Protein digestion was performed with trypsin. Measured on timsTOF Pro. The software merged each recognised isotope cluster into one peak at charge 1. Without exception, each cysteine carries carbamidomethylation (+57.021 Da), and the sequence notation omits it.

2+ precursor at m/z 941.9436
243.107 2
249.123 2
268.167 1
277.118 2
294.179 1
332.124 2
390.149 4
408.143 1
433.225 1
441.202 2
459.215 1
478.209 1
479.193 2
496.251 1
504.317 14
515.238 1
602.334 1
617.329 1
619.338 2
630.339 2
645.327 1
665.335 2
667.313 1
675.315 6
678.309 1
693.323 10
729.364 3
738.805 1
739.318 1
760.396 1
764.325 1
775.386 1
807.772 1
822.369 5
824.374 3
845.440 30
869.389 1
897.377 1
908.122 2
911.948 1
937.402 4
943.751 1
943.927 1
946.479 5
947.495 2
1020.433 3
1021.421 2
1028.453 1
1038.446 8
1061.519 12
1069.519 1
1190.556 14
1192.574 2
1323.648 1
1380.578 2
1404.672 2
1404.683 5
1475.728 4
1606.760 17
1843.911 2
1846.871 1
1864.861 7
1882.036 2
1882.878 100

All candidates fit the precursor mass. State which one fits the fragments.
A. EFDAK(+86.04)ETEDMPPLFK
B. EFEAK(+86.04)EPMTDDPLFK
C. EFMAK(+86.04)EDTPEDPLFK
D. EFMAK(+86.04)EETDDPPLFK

Answer: C, EFMAK(+86.04)EDTPEDPLFK.

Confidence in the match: 90%
Peak annotations:
249.12 a2
277.12 b2
294.18 y2
390.15 b3-H2O
479.19 b4
504.32 y4
619.34 y5
665.34 a5
675.32 b5-H2O
693.32 b5
729.36 y12-H2O++
738.81 b12++
822.37 b6
845.44 y7
937.40 b7
946.48 y8
1020.43 b8-H2O
1021.42 b8-NH3
1038.45 b8
1061.52 y9
1190.56 y10
1404.68 y11
1475.73 y12
1606.76 y13
1882.88 prec